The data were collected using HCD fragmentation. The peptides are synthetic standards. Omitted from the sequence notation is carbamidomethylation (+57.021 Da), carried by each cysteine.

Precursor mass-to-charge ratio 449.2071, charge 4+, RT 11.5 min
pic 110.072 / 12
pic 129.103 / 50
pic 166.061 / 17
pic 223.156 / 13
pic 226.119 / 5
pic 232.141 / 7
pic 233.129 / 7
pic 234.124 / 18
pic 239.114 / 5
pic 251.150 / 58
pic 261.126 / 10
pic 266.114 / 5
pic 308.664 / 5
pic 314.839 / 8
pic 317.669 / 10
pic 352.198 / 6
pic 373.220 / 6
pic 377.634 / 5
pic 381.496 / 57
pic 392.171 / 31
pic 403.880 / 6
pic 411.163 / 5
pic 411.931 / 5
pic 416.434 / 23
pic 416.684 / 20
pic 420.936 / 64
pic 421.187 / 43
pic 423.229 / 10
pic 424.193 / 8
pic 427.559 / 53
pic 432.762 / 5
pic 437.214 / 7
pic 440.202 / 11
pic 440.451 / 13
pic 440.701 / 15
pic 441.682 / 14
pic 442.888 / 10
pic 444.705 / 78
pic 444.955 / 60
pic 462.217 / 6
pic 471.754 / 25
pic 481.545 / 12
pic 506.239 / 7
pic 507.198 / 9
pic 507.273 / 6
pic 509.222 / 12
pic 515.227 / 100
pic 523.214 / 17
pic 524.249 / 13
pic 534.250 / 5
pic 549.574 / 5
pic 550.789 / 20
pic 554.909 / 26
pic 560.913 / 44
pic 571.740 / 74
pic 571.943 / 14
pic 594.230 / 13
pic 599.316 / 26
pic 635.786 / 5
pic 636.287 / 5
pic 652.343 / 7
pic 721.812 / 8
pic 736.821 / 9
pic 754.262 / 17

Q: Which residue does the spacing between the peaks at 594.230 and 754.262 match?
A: The interval measures 160.032 and matches cysteine (C) with carbamidomethylation, residue mass 160.031.

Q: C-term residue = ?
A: Arginine, symbol R.

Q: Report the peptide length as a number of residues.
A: Number of residues: 15.

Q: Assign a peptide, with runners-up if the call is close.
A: LHTGDKPYKCSDCGR (secure, 99%)

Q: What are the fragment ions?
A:
Imm-H 110.072
a2 223.156
y2 232.141
internal PY-CO 233.129
internal HT 239.114
b2 251.150
internal PY 261.126
b6-H2O 2+ 317.669
b3 352.198
y6 2+ 377.634
y9 3+ 381.496
y3 392.171
internal HTGD 411.163
y14 4+ 420.936
y14 4+ M+1 421.187
y10 3+ 424.193
y7 2+ 441.682
prec-H2O 4+ 444.705
prec-NH3 4+ 444.955
y12 3+ 481.545
b5-H2O 506.239
y4 507.198
y13 3+ 515.227
y8 2+ 523.214
b5 524.249
y14 3+ 560.913
y9 2+ 571.740
y5 594.230
y10 2+ 635.786
y10 2+ M+1 636.287
b6 652.343
y12 2+ 721.812
y6 754.262